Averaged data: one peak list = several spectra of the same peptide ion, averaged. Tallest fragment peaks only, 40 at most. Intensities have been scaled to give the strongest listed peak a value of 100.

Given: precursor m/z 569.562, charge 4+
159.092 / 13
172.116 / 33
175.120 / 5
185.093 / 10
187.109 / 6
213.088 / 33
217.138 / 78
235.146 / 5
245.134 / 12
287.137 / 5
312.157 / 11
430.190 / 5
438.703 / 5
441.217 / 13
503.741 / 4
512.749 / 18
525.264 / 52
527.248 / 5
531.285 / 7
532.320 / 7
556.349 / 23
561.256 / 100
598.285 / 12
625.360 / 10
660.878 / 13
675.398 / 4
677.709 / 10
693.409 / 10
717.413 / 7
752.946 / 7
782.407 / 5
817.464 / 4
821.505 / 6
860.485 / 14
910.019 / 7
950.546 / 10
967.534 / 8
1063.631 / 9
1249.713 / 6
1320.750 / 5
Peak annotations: 217.138 a2 | 213.088 int PD | 556.349 y5 | 860.485 y15^2 | 159.092 Imm-W | 660.878 y11^2 | 598.285 int PDVSQA | 245.134 b2 | 312.157 int PDV | 950.546 y8 | 693.409 y6 | 677.709 y18^3 | 625.360 y10^2 | 185.093 int PD-CO | 1063.631 y9 | 967.534 y17^2 | 752.946 y13^2 | 910.019 y16^2 | 532.320 y9^2 | 1249.713 y10 | 821.505 y7 | 187.109 int VS | 1320.750 y11 | 527.248 int PDVSQ | 287.137 int SQA | 430.190 int DVSQ
First choice: MIPDVSQALAWLEKHPQALK
Certainty: 0.99
Modified residues: none
Chemical formula: C104H167N27O28S
Calculated mass: 2274.2195 Da
Explained intensity: 56%
Source protein: Glutamate--cysteine ligase (gshA, P0A6W9)
Location: 1-20
Order taken from the database: M1-I2, S6-Q7, A8-L9, P16-K20

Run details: Organism(s): Escherichia coli. The method of fragmentation was HCD.